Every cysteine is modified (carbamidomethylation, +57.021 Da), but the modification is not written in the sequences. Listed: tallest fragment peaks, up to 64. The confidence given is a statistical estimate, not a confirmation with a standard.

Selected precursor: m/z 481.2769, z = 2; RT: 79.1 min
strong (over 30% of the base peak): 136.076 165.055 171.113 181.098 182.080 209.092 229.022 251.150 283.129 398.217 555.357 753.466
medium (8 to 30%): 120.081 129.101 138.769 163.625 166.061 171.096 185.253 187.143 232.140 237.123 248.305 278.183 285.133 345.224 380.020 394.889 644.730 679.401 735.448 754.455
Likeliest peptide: [Gln->pyro-Glu]-QPPTPLLGR (99%)
Modified residues: cyclisation to pyroglutamate on the N-terminus
Monoisotopic mass: 960.5393 Da
Bonds covered: 4 of 8
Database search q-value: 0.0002
From protein: Spectrin beta chain, non-erythrocytic 4 (SPTBN4, Q9H254)
Precursor neutral mass: 960.539 Da
Stretches of unproven order: Q1-P2, P3-T4, P5-L6, G8-R9
What each peak is: 232.140 (y2 +GR), 345.224 (y3 +L), 555.357 (y5 +PL), 278.183 (y5++), 753.466 (y7 +PT), 209.092 (b2 +[Gln->pyro-Glu]-QP), 735.448 (y7-H2O), 181.098 (a2)

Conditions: The biological source of the sample is Homo sapiens. Conditions of this sample: material: frontal cortex; clinical group: Alzheimer's disease. The proteins underwent trypsin digestion. Fragmentation by HCD; spectra measured on Orbitrap Eclipse.